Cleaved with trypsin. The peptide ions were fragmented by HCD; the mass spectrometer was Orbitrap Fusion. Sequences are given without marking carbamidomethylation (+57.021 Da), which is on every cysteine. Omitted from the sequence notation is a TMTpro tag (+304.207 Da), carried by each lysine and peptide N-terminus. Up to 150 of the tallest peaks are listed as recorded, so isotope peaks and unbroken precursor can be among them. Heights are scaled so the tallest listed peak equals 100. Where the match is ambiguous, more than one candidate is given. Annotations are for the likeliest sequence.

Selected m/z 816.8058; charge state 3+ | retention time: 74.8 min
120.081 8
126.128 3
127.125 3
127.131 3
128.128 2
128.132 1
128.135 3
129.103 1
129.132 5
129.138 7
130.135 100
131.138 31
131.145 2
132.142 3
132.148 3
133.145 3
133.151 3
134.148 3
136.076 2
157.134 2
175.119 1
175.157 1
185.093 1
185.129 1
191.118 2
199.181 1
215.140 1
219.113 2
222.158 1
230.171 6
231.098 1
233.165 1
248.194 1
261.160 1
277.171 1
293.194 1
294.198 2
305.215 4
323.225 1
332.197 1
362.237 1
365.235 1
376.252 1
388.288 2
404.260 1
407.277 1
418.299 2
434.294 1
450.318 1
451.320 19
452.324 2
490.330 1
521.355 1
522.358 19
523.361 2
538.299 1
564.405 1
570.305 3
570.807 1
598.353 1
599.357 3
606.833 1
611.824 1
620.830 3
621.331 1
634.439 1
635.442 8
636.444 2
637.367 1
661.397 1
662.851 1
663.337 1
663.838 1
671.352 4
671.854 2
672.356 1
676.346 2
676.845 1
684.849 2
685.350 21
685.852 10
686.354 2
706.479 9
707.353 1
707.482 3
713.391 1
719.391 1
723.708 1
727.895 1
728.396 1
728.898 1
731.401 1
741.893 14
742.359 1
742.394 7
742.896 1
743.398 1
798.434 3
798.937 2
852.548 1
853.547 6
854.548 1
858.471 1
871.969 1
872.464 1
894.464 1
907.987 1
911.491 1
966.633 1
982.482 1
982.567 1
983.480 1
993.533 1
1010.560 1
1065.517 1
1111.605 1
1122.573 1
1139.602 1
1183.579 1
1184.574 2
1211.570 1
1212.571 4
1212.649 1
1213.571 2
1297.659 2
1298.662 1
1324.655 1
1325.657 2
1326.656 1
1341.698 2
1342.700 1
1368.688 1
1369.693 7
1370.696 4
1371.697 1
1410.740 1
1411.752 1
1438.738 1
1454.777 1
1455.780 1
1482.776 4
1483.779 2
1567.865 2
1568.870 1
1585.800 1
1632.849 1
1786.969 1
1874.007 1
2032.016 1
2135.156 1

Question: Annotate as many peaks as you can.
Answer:
  451.320 y1+ +K
  522.358 y2+ +A
  635.442 y3+ +L
  706.479 y4+ +A
  853.547 y5+ +F
  966.633 y6+ +I
  376.252 b1+ +A
  661.397 b3+ +RE
  911.491 b5+ +SY
  1010.560 b6+ +V
  1139.602 b7+ +E
  570.305 b7++
  620.830 b8++ +T
  1369.693 b9+ +E
  685.350 b9++
  1482.776 b10+ +L
  741.893 b10++
  798.434 b11++ +I
  871.969 b12++ +F
  434.294 y1-NH3+
  731.401 b4-NH3+
  894.464 b5-NH3+
  993.533 b6-NH3+
  1122.573 b7-NH3+
  611.824 b8-H2O++
  676.346 b9-H2O++
  982.567 a6+
  1111.605 a7+
  1341.698 a9+
  1454.777 a10+
  157.134 internal-AL-CO
  185.129 internal-AL
  191.118 internal-FA-CO
  219.113 internal-FA
  231.098 internal-ET
  233.165 internal-IF-CO
  261.160 internal-IF
  332.197 internal-IFA
  120.081 immonium F
  136.076 immonium Y
  305.215 tag ion
  126.128 reporter
  127.125 reporter
  127.131 reporter
  128.128 reporter
  128.132 reporter
  128.135 reporter
  129.132 reporter
  129.138 reporter
  130.135 reporter
  131.138 reporter
  131.145 reporter
  132.142 reporter
  132.148 reporter
  133.145 reporter
  133.151 reporter
  134.148 reporter
  452.324 y1+ isotope
  523.361 y2+ isotope
  570.807 b7++ isotope
  621.331 b8++ isotope
  636.444 y3+ isotope
  676.845 b9-H2O++ isotope
  685.852 b9++ isotope
  686.354 b9++ 2nd isotope
  707.482 y4+ isotope
  742.394 b10++ isotope
  742.896 b10++ 2nd isotope
  743.398 b10++ 3rd isotope
  798.937 b11++ isotope
  854.548 y5+ isotope
  872.464 b12++ isotope
  1342.700 a9+ isotope
  1370.696 b9+ isotope
  1371.697 b9+ 2nd isotope
  1455.780 a10+ isotope
  1483.779 b10+ isotope

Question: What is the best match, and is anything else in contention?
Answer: ARESYVETELIFALAK
Estimated confidence: almost certain

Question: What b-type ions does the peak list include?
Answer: b1, b3, b5, b6, b7, b8, b9, b10, b11 and b12.

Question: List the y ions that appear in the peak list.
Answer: y1, y2, y3, y4, y5 and y6.